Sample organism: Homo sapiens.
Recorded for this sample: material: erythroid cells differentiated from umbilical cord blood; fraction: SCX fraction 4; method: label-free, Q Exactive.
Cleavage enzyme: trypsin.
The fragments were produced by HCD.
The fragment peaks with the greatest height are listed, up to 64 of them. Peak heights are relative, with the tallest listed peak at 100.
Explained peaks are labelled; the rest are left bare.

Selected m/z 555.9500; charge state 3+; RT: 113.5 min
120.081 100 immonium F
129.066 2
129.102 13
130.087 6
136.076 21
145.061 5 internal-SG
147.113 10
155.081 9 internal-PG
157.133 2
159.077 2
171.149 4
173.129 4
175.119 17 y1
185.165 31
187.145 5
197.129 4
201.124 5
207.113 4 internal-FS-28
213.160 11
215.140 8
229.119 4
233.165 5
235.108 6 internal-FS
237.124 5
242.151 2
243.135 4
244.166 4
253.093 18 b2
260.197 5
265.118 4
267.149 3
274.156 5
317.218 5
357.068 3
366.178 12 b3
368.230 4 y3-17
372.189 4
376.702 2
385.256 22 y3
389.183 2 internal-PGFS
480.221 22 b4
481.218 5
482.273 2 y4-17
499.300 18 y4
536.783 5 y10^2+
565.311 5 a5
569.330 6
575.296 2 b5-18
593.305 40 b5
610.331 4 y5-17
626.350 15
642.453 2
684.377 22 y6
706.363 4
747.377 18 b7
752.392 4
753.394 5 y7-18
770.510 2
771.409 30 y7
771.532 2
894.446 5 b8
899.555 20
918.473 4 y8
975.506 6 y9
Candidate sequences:
* DHINLPGFSGQNPLR with an M+1 precursor | very likely, 90%
Mods: none; Calculated mass: 1663.8431 Da; Cleavages seen: 11 of 14; Observed mass: 1664.828 Da (M+1 peak); Order not fixed by the main ion series: D1-H2, G10-Q11, P13-L14